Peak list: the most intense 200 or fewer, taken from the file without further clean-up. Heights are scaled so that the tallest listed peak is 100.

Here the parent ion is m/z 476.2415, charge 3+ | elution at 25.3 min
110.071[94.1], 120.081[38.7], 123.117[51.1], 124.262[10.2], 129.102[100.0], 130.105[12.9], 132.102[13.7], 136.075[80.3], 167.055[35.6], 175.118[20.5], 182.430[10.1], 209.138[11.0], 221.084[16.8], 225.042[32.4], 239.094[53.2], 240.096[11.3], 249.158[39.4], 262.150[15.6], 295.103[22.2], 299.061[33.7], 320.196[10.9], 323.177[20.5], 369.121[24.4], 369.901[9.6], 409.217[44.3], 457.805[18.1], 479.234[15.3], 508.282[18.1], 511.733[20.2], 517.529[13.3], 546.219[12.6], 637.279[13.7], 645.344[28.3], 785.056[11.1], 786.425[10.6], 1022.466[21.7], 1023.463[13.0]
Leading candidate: KYIDFDHVFSR (firm)
Modifications: none; Calculated mass: 1425.7041 Da; Precursor mass error: -1.0 ppm; Bonds covered: 6 of 10; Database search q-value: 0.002; Protein match: Protein cramped-like (CRAMP1, Q96RY5); Position in protein: 225-235; Organism: Homo sapiens; Observed mass: 1425.703 Da; Residues the ladder does not order: K1-I3, D4-D6
Peak assignments: H immonium at 110.07 | Y immonium at 136.08 | y3+ at 409.22 | F immonium at 120.08 | y5+ at 645.34 | y8+ at 1022.47 | y5++ at 323.18 | y1+ at 175.12 | y8++ at 511.73 | y4+ at 508.28 | y2+ at 262.15 | y8+ iso1 at 1023.46

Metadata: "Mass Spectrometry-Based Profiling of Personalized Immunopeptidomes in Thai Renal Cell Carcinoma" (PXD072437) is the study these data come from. Derived from Homo sapiens. Sample details: material: kidney tumour tissue; clinical group: renal cell carcinoma; extract: HLA class I immunopeptides (W6/32 immunoprecipitation); fraction: 4. No protease was used to prepare these peptides. The spectra were recorded on Q Exactive HF.